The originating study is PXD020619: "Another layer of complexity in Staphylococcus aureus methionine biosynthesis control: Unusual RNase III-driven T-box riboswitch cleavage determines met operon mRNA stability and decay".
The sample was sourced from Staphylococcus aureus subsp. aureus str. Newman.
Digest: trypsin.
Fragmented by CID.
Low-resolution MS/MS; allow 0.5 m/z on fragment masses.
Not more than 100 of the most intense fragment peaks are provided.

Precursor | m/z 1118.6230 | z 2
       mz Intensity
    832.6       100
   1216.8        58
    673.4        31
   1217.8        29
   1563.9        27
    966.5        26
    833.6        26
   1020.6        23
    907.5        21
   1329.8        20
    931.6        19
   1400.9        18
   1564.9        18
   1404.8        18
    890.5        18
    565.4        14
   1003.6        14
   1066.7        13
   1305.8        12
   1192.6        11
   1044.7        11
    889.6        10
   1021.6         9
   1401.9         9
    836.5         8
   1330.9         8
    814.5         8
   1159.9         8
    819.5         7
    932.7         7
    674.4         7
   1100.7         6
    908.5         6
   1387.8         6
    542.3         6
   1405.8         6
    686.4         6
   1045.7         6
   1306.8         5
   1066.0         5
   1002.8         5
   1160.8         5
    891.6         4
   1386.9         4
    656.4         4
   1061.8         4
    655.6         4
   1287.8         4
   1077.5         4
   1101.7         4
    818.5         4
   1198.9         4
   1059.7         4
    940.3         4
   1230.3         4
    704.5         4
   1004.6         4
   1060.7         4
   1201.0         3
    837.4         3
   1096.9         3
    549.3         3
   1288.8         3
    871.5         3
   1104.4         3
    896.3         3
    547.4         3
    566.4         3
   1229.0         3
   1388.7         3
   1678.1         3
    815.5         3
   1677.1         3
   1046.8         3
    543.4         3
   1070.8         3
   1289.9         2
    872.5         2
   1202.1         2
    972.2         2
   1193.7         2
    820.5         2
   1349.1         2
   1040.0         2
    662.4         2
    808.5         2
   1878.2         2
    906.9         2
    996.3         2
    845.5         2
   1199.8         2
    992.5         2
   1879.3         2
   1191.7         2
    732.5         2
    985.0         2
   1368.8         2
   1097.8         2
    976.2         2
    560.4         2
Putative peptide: (cam)-TSISNIYAIGDIVPGLPLAHK (70%)
Observed mass: 2235.231 Da
Annotated peaks: 542.3 = b(5)-18, 547.4 = y(5)-18, 560.4 = b(5), 565.4 = y(5), 566.4 = y(5) iso1, 673.4 = b(6), 674.4 = b(6) iso1, 808.5 = a(7), 814.5 = y(8)-18, 818.5 = b(7)-18, 819.5 = b(7)-17, 820.5 = b(7)-17 iso1, 832.6 = y(8), 833.6 = y(8) iso1, 836.5 = b(7), 837.4 = b(7) iso1, 889.6 = b(8)-18, 890.5 = b(8)-17, 891.6 = b(8)-17 iso1, 907.5 = b(8), 908.5 = b(8) iso1, 931.6 = y(9), 932.7 = y(9) iso1, 1003.6 = b(9)-17, 1004.6 = b(9)-17 iso1, 1020.6 = b(9), 1021.6 = b(9) iso1, 1044.7 = y(10), 1045.7 = y(10) iso1, 1059.7 = b(10)-18, 1159.9 = y(11), 1160.8 = y(11) iso1, 1192.6 = b(11), 1193.7 = b(11) iso1, 1216.8 = y(12), 1217.8 = y(12) iso1, 1305.8 = b(12), 1306.8 = b(12) iso1, 1329.8 = y(13), 1330.9 = y(13) iso1, 1387.8 = b(13)-17, 1388.7 = b(13)-17 iso1, 1400.9 = y(14), 1401.9 = y(14) iso1, 1404.8 = b(13), 1405.8 = b(13) iso1, 1563.9 = y(15), 1564.9 = y(15) iso1, 1677.1 = y(16), 1678.1 = y(16) iso1, 1878.2 = y(18), 1879.3 = y(18) iso1